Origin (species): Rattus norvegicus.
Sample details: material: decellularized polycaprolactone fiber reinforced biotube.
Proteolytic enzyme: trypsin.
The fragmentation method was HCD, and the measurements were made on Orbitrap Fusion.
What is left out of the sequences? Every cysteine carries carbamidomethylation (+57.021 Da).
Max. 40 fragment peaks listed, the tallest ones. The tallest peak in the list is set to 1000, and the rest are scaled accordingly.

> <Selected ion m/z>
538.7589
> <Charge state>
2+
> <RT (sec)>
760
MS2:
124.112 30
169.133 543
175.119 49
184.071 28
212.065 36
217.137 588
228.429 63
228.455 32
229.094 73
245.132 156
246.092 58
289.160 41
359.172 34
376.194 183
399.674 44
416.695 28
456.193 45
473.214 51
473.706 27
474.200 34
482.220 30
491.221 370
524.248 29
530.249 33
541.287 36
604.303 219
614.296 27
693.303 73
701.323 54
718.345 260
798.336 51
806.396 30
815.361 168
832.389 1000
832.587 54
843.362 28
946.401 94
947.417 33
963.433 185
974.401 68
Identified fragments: {"y1": 175.119, "a2": 217.137, "NN internal": 229.094, "b2": 245.132, "MN internal": 246.092, "y2": 289.160, "b3": 359.172, "y3": 376.194, "y7++": 416.695, "b4-NH3": 456.193, "b4": 473.214, "y8-NH3++": 473.706, "y4-NH3": 474.200, "y8++": 482.220, "y4": 491.221, "parent-NH3++": 530.249, "y5": 604.303, "b6": 701.323, "y6": 718.345, "y7-NH3": 815.361, "y7": 832.389, "y8-NH3": 946.401, "y8": 963.433}
First choice: LMNNLDSNR - very high
Mods: none
Monoisotopic mass: 1075.5080 Da
Error: -4.5 ppm
Matched intensity: 76%
Cleavages seen: 8 of 8
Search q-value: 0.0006
Species: Rattus norvegicus
Measured neutral mass: 1075.503 Da